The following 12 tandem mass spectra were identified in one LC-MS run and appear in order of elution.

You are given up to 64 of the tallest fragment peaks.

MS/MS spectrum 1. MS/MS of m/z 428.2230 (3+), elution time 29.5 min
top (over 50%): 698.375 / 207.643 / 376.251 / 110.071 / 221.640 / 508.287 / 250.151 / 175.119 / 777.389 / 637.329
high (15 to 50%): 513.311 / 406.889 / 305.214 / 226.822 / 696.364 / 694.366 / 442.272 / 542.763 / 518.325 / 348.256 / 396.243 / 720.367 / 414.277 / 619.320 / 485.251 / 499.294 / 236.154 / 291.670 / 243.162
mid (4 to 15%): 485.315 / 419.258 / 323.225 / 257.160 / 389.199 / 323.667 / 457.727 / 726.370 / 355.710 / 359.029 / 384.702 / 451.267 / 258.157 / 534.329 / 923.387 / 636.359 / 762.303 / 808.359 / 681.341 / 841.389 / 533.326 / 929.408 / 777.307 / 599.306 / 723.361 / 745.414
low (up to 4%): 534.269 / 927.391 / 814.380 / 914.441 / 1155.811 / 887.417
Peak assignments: 175.12 y1 +R | 451.27 y3 +YI | 508.29 y4 +G | 637.33 y5 +E | 841.39 y7 +GM[+15.9949] | 442.27 b1 +[+304.2071]-H | 221.64 b1^2 | 499.29 b2 +G | 250.15 b2^2 | 323.67 b3^2 +M[+15.9949] | 619.32 y5-H2O | 720.37 y6-CH4SO | 777.39 y7-CH4SO | 814.38 b5-H2O | 414.28 a1 | 406.89 p-CH4SO^3 | 110.07 H immonium | 305.21 tag ion
Proposed peptide: [+304.2071]-HGM[+15.9949]EGYIR
Reliability: near certain, 99%
Backbone bonds with an ion: 6 of 7 | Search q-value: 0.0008

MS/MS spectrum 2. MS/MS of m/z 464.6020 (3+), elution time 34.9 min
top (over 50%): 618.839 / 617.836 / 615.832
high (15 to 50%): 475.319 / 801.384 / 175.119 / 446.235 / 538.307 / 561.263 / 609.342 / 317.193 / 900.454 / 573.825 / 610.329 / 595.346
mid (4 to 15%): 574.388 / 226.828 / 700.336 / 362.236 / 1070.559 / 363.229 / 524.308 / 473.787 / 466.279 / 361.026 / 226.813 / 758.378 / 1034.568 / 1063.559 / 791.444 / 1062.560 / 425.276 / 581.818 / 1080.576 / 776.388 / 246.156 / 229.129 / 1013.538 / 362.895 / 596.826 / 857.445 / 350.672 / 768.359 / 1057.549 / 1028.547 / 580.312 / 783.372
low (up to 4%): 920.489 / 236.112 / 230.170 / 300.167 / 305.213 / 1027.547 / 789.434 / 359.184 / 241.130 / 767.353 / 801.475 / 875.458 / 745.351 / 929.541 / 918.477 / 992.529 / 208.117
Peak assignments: 175.12 y1 +R | 246.16 y2 +A | 317.19 y3 +A | 446.24 y4 +E | 561.26 y5 +D | 359.18 y6^2 +R | 362.24 b1 +[+304.2071]-G | 475.32 b2 +L | 574.39 b3 +V | 473.79 b6^2 +TRD | 538.31 b7^2 +E | 573.83 b8^2 +A | 609.34 b9^2 +A | 229.13 y2-NH3 | 300.17 y3-NH3 | 700.34 y6-NH3 | 350.67 y6-NH3^2 | 801.38 y7-NH3 | 900.45 y8-NH3 | 1013.54 y9-NH3 | 929.54 b6-NH3 | 305.21 tag ion
Proposed peptide: [+304.2071]-GLVTRDEAAR
Reliability: near certain, 99%
Backbone bonds with an ion: 9 of 9 | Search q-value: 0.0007

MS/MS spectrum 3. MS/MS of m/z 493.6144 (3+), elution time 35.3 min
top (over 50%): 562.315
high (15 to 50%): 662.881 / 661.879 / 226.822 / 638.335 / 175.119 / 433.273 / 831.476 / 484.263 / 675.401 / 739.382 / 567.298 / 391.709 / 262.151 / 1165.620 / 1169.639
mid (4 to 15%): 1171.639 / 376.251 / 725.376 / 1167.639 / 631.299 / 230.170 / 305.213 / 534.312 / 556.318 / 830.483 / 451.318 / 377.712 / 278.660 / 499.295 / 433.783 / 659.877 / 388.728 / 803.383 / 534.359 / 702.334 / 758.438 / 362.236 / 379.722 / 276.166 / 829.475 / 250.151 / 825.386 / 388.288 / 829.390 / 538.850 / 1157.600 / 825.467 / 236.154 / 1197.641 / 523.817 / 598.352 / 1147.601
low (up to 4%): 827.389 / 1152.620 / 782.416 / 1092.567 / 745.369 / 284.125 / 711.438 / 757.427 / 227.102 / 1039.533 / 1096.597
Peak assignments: 451.32 y1 +K[+304.2071] | 598.35 y2 +M[+15.9949] | 362.24 b1 +[+304.2071]-G | 499.30 b2 +H | 250.15 b2^2 | 556.32 b3 +G | 278.66 b3^2 | 782.42 b5 +PE | 391.71 b5^2 | 534.36 y2-CH4SO | 305.21 tag ion
Proposed peptide: [+304.2071]-GHGPEVM[+15.9949]K[+304.2071]
Reliability: very likely, 90%
Backbone bonds with an ion: 6 of 7 | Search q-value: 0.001
Further peaks fit a co-eluting peptide: [+304.2071]-AGEITAM[+15.9949]AHTR/3 at m/z 493.26, with 175.12 y1 | 276.17 y2 | 433.27 b2 | 484.26 y4 | 562.32 b3 | 631.30 y5 | 675.40 b4 | 702.33 y6 | 803.38 y7

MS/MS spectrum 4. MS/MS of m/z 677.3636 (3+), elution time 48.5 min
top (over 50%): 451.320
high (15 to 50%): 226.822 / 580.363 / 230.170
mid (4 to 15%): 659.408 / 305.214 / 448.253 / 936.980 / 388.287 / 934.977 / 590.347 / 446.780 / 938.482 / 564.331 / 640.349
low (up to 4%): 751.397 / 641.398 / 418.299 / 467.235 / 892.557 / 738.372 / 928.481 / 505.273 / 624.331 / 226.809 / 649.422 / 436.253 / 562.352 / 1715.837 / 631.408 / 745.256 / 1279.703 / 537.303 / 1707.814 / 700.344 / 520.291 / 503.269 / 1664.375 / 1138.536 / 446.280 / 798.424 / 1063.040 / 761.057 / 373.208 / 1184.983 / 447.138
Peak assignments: 892.56 y5 | 446.78 y5^2 | 640.35 y9^2 | 436.25 b1 +[+304.2071]-M | 537.30 b2 +T | 751.40 b4 +VD | 1138.54 b8 | 928.48 b12^2 | 305.21 tag ion
Proposed peptide: [+304.2071]-MTVDTNGDGK[+304.2071]IDR
Reliability: very likely, 90%
Backbone bonds with an ion: 5 of 12 | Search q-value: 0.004

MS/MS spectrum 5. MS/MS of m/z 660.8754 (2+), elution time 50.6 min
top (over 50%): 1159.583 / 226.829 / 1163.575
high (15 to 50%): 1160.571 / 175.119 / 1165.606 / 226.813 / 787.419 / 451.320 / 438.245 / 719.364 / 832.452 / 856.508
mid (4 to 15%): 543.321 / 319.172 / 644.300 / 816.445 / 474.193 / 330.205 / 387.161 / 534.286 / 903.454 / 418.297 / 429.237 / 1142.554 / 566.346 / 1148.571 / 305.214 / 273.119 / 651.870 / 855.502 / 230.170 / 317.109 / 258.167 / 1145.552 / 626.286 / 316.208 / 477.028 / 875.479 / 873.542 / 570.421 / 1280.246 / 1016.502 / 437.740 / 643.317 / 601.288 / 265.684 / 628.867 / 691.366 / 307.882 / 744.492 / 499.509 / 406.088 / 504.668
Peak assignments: 175.12 y1 +R | 319.17 y3 +GS | 903.45 y8 | 418.30 b1 +[+304.2071]-L | 744.49 b4 +VQV | 873.54 b5 +E | 856.51 b5-NH3 | 651.87 p-H2O^2 | 305.21 tag ion
Proposed peptide: [+304.2071]-LVQVEEGSR
Reliability: very likely, 90%
Backbone bonds with an ion: 5 of 8 | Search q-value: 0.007

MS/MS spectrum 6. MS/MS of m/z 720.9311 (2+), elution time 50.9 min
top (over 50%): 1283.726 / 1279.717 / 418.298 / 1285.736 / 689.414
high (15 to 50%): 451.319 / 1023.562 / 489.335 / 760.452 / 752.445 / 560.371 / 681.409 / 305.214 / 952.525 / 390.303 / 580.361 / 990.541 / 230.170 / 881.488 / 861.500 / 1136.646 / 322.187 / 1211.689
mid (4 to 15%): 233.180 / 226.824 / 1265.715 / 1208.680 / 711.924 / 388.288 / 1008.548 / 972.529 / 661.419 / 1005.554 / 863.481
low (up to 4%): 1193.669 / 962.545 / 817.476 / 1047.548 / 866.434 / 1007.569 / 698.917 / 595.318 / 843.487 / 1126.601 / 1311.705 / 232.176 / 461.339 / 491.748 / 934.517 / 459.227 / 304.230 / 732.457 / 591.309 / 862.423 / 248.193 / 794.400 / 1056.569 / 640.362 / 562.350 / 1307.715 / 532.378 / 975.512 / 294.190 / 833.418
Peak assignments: 451.32 y1 +K[+304.2071] | 580.36 y2 +E | 681.41 y3 +T | 752.45 y4 +A | 881.49 y5 +E | 952.53 y6 +A | 1023.56 y7 +A | 418.30 b1 +[+304.2071]-L | 489.34 b2 +A | 560.37 b3 +A | 689.41 b4 +E | 760.45 b5 +A | 861.50 b6 +T | 990.54 b7 +E | 562.35 y2-H2O | 863.48 y5-H2O | 934.52 y6-H2O | 1005.55 y7-H2O | 843.49 b6-H2O | 972.53 b7-H2O | 390.30 a1 | 461.34 a2 | 532.38 a3 | 661.42 a4 | 732.46 a5 | 962.55 a7 | 711.92 p-H2O^2 | 305.21 tag ion
Proposed peptide: [+304.2071]-LAAEATEK[+304.2071]
Reliability: near certain, 99%
Backbone bonds with an ion: 7 of 7 | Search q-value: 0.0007

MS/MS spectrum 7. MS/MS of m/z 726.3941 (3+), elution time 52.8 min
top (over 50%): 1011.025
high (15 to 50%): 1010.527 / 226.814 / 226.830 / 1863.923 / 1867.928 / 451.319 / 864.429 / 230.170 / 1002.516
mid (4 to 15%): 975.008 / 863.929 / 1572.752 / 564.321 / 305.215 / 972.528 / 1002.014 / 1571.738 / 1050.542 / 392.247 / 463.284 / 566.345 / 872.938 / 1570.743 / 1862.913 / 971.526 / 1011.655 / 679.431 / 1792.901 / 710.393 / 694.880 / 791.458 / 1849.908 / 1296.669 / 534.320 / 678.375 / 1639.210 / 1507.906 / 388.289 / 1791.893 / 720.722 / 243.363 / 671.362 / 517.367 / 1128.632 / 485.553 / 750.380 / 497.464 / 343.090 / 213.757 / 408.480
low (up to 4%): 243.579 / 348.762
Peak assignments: 451.32 y1 +K[+304.2071] | 566.35 y2 +D | 679.43 y3 +I | 971.53 y5 +YE | 564.32 y6^2 +R | 392.25 b1 +[+304.2071]-S | 463.28 b2 +A | 534.32 b3 +A | 678.38 b5 +SG | 791.46 b6 +L | 1050.54 b9 +SGD | 863.93 b14^2 | 720.72 p-NH3^3 | 305.22 tag ion | 864.43 b14^2 iso1
Proposed peptide: [+304.2071]-SAASGLSGDRYEIDK[+304.2071]
Reliability: near certain, 99%
Backbone bonds with an ion: 10 of 14 | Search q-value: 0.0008

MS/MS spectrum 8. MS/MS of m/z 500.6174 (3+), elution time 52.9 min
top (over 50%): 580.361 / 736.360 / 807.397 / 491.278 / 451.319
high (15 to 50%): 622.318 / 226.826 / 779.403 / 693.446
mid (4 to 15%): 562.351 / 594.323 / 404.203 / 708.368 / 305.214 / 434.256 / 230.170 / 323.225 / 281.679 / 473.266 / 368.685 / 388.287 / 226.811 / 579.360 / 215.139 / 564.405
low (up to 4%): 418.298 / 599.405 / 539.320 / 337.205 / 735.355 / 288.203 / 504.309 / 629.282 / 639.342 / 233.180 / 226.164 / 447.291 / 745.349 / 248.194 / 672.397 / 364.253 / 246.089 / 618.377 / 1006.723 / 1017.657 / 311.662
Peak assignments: 451.32 y1 +K[+304.2071] | 226.16 y1^2 | 580.36 y2 +E | 693.45 y3 +I | 434.26 b1 +[+304.2071]-E | 491.28 b2 +G | 622.32 b3 +M | 736.36 b4 +N | 807.40 b5 +A | 562.35 y2-H2O | 281.68 y2-H2O^2 | 473.27 b2-H2O | 594.32 a3 | 708.37 a4 | 779.40 a5 | 246.09 int. MN | 305.21 tag ion
Proposed peptide: [+304.2071]-EGMNAIEK[+304.2071]
Reliability: near certain, 99%
Backbone bonds with an ion: 7 of 7 | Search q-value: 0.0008

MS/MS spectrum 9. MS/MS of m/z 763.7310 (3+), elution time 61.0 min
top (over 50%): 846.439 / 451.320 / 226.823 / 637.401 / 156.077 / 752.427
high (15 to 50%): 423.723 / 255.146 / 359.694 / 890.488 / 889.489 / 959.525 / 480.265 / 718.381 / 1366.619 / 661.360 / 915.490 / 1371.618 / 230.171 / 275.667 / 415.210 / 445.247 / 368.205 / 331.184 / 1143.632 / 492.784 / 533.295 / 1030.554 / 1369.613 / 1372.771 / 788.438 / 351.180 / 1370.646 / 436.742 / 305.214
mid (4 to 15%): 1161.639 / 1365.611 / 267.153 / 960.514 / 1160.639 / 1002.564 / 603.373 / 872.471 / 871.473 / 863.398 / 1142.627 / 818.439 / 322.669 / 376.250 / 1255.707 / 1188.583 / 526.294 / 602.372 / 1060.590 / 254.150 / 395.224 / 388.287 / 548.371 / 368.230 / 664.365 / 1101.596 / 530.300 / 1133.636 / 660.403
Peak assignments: 451.32 y1 +K[+304.2071] | 637.40 y2 +W | 752.43 y3 +D | 915.49 y4 +Y | 1188.58 y7 +DGT | 533.30 b2 +[+304.2071]-NN | 661.36 b3 +Q | 718.38 b4 +G | 846.44 b5 +Q | 959.53 b6 +I | 1030.55 b7 +A | 1101.60 b8 +A | 368.21 y3-NH3^2 | 818.44 a5 | 1002.56 a7 | 305.21 tag ion
Proposed peptide: [+304.2071]-NNQGQIAADGTYDWK[+304.2071]
Reliability: near certain, 99%
Backbone bonds with an ion: 11 of 14 | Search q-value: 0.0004

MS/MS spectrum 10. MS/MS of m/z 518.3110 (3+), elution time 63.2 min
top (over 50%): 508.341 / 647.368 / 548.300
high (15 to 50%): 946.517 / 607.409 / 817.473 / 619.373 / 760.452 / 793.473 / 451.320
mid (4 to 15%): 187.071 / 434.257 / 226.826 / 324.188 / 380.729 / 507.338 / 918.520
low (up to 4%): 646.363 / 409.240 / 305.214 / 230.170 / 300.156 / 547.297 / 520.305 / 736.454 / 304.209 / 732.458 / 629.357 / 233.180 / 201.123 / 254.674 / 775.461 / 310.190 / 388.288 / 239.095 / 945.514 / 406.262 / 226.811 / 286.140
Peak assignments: 451.32 y1 +K[+304.2071] | 508.34 y2 +G | 254.67 y2^2 | 607.41 y3 +V | 304.21 y3^2 | 736.45 y4 +E | 793.47 y5 +G | 434.26 b1 +[+304.2071]-E | 548.30 b2 +N | 647.37 b3 +V | 760.45 b4 +L | 817.47 b5 +G | 946.52 b6 +E | 775.46 y5-H2O | 629.36 b3-H2O | 406.26 a1 | 520.31 a2 | 619.37 a3 | 732.46 a4 | 918.52 a6 | 187.07 int. GE | 286.14 int. GEV | 300.16 int. LGE | 305.21 tag ion
Proposed peptide: [+304.2071]-ENVLGEVGK[+304.2071]
Reliability: near certain, 99%
Backbone bonds with an ion: 8 of 8 | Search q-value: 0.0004

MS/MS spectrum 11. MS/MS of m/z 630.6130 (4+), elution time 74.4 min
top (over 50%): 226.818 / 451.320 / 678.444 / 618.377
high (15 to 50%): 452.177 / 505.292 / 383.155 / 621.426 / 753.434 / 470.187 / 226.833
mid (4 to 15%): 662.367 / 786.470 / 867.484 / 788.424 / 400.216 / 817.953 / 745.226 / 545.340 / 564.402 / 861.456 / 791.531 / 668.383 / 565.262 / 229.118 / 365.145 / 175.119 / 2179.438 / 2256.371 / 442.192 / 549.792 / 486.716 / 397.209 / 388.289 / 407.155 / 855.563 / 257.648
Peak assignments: 175.12 y1 +R | 545.34 y5 | 788.42 y7 +NE | 668.38 y9^2 +K[+304.2071]D | 753.43 y11^2 +GL | 817.95 y12^2 +E | 867.48 y13^2 +V | 505.29 b2 +[+304.2071]-AE | 618.38 b3 +I | 786.47 b5 +PA | 397.21 int. PAVE
Proposed peptide: [+304.2071]-AEIPAVEGLK[+304.2071]DNELTVGR
Reliability: near certain, 99%
Backbone bonds with an ion: 9 of 17 | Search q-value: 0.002

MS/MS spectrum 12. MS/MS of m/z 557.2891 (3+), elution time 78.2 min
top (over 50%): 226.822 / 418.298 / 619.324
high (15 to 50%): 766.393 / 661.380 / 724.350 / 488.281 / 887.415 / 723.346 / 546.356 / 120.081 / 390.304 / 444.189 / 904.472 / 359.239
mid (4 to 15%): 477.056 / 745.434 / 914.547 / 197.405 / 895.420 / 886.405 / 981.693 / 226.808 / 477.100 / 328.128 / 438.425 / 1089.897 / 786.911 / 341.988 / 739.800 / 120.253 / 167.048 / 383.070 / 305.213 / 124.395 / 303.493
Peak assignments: 359.24 y3 +ALR | 488.28 y4 +E | 619.32 y5 +M | 766.39 y6 +F | 895.42 y7 +E | 418.30 b1 +[+304.2071]-L | 546.36 b2 +Q | 661.38 b3 +D | 904.47 b5 +NE | 390.30 a1 | 120.08 F immonium | 305.21 tag ion
Proposed peptide: [+304.2071]-LQDNEFMEALR
Reliability: near certain, 99%
Backbone bonds with an ion: 8 of 10 | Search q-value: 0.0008

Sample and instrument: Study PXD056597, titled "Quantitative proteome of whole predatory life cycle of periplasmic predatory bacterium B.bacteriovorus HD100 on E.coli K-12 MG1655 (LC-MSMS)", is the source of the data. Origin (species): Bdellovibrio bacteriovorus HD100. Cleaved with trypsin. Acquisition was done on Orbitrap Fusion Lumos.